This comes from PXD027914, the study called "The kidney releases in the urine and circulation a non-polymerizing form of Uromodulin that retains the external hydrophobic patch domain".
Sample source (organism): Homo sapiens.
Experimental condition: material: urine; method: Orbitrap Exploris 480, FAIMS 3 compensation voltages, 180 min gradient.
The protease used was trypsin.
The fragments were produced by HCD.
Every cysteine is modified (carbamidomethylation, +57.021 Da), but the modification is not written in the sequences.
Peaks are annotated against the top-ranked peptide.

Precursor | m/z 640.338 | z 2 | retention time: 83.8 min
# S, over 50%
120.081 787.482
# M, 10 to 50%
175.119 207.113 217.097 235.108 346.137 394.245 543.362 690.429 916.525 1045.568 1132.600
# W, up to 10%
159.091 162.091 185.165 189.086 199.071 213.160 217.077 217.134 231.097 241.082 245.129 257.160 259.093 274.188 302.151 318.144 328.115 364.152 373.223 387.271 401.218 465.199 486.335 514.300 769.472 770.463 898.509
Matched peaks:
175.119,y1
274.188,y2
387.271,y3
486.335,y4
543.362,y5
690.429,y6
787.482,y7
394.245,y7++
916.525,y8
1045.568,y9
1132.600,y10
235.108,b2
364.152,b3
257.160,y2-NH3
770.463,y7-NH3
898.509,y8-H2O
217.097,b2-H2O
346.137,b3-H2O
207.113,a2
185.165,internal VI-CO
213.160,internal VI
217.134,internal PF-CO
231.097,internal EE-CO
241.082,internal EE-H2O
245.129,internal PF
259.093,internal EE
302.151,internal PFG
401.218,internal PFGV
514.300,internal PFGVI
120.081,immonium F
Leading candidate: FSEEPFGVIVR, probability 99%
PTMs: none
Calculated mass: 1278.6608 Da
Share of listed intensity explained: 92%
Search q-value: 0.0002
From protein: Lysosomal alpha-glucosidase (GAA, P10253)
Position in protein: 213-223
Organism: Homo sapiens
Cleavage: one end was not made by the enzyme